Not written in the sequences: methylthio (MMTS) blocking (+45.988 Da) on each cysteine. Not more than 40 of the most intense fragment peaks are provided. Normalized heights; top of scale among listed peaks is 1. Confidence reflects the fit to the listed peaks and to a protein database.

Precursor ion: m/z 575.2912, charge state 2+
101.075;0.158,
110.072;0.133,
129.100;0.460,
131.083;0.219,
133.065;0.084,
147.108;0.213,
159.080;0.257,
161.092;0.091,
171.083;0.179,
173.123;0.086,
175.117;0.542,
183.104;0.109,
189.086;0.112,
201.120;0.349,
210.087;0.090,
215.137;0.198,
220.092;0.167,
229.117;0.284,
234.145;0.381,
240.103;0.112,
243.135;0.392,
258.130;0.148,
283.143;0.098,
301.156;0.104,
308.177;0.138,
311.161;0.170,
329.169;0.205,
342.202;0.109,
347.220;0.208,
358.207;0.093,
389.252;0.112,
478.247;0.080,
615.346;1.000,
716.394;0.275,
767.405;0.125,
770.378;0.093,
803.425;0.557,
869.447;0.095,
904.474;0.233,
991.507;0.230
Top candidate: ASSTSTPELTR [secure, 99%]
Modified residues: none
Molecular formula: C46H80N14O20
Calculated mass: 1148.5673 Da
Bond coverage: 7 of 10
Measured neutral mass: 1148.568 Da
Residues the ladder does not order: A1-S2, P7-E8, L9-T10
Annotated peaks: y(5) (615.346) | y(7) (803.425) | y(1) (175.117) | y(6) (716.394) | y(8) (904.474) | y(9) (991.507) | a(2) (131.083) | y(5)^2 (308.177) | y(3) (389.252)

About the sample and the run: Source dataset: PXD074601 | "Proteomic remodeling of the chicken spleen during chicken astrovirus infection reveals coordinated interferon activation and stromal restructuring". The sample was obtained from Gallus gallus. Recorded for this sample: strain: specific-pathogen-free White Leghorn; material: spleen; time: 4 days post-infection. Cleaved with trypsin. The instrument was Q Exactive.